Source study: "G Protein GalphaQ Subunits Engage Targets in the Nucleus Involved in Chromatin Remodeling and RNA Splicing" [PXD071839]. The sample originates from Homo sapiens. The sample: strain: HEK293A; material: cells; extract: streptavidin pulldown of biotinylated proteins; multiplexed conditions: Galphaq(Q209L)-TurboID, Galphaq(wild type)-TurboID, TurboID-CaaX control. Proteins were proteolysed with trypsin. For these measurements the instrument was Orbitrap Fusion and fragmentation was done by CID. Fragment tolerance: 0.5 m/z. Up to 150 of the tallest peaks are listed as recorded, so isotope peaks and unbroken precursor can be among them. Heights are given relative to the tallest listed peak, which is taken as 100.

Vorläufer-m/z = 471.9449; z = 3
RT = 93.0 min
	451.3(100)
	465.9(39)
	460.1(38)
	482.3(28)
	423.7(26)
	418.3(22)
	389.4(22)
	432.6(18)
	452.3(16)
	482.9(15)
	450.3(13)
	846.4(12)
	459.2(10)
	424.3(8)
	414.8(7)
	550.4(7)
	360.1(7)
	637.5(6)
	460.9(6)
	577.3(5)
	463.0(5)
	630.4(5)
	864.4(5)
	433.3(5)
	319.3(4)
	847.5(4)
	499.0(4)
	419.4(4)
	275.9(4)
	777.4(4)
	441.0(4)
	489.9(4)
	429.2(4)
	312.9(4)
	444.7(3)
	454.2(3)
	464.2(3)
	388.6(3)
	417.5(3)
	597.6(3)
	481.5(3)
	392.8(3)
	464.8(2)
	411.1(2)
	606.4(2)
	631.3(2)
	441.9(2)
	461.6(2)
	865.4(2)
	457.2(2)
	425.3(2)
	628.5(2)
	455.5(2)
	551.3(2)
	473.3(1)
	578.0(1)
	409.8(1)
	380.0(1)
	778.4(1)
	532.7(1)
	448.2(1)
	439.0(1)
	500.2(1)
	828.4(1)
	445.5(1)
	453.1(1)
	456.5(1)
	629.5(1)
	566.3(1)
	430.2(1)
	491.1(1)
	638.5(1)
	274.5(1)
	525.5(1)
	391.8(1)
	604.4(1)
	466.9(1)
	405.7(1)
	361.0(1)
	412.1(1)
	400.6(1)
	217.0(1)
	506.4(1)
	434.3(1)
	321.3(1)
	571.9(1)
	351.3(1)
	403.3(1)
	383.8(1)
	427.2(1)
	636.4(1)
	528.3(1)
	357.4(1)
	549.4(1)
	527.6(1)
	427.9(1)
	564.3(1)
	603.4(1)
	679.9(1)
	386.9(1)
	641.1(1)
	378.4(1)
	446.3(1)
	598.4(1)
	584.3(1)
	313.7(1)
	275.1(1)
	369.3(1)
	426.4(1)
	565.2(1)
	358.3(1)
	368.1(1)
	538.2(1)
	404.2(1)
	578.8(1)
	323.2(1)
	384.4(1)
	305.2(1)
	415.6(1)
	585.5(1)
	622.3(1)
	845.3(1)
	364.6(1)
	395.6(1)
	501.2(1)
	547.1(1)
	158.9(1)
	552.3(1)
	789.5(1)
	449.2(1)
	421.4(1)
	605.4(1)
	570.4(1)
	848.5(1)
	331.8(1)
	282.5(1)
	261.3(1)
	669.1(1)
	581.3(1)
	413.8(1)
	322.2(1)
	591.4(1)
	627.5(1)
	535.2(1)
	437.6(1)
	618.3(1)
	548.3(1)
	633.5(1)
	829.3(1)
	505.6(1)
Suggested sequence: [+304.2071]-LPDM[+15.9949]SVK[+304.2071]
Conf.: very high
Precursor error: -4.6 ppm; Explained intensity: 60%; Bond coverage: 6 of 6; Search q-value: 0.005; Protein match: Neuroblast differentiation-associated protein AHNAK (AHNAK, Q09666); Position in protein: 687-693; Precursor neutral mass: 1412.813 Da
Labelled peaks: 451.3 is y1, 465.9 is parent-H2O+++, 482.3 is b6++, 423.7 is b5-H2O++, 418.3 is b1, 389.4 is b4++, 432.6 is b5++, 452.3 is y1 isotope, 450.3 is y5++, 846.4 is b5-H2O, 550.4 is y2, 637.5 is y3, 630.4 is b3, 864.4 is b5, 847.5 is b5-H2O isotope, 499.0 is y6++, 419.4 is b1 isotope, 777.4 is b4, 392.8 is y4++, 631.3 is b3 isotope, 865.4 is b5 isotope, 551.3 is y2 isotope, 778.4 is b4 isotope, 638.5 is y3 isotope